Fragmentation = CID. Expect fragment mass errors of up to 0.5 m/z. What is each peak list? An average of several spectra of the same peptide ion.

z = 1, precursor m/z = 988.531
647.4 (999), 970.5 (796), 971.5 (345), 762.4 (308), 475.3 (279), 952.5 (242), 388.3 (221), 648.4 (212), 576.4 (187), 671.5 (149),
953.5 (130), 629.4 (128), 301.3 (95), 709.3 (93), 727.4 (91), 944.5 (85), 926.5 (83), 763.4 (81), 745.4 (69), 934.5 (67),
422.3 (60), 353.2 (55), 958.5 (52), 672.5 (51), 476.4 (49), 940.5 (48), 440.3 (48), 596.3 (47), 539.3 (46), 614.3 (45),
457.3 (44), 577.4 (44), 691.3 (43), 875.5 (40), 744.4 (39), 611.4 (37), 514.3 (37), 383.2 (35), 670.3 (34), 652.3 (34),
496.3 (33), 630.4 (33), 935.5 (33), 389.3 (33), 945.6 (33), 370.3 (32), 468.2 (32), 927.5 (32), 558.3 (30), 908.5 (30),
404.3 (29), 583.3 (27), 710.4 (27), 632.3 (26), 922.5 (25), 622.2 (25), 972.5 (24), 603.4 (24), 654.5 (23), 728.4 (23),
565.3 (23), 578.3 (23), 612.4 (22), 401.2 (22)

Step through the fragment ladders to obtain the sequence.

The uncharged mass of the precursor at m/z 988.531 (1+) is 987.524 Da.

Take water plus a proton (19.018) as the start and read the y series from the C-terminus:
y 301.3: +282.3 = a gap (residues unknown)
y 388.3: +87.0 = S
y 475.3: +87.0 = S
y 576.4: +101.1 = T
y 647.4: +71.0 = A
y 762.4: +115.0 = D
Gap between the last y ion and the whole peptide (MH+): 226.1 = a gap that fits E + P, or L/I + L/I (order open)

From these steps alone: {226.1}DATSS{282.3}.

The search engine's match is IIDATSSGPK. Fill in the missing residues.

II accounts for the 226.1 gap (calc. 226.168).
GPK accounts for the 282.3 gap (calc. 282.169).
Whole peptide: calculated 987.524 Da, measured 987.524.

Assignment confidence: 0.99
Explained peaks: 647.4 y7, 970.5 prec-H2O, 762.4 y8, 475.3 y5, 388.3 y4, 648.4 y7 isotope, 576.4 y6, 629.4 y7-H2O, 301.3 y3, 727.4 b8-H2O, 763.4 y8 isotope, 476.4 y5 isotope, 577.4 y6 isotope, 630.4 y7-H2O isotope, 389.3 y4 isotope, 728.4 b8-H2O isotope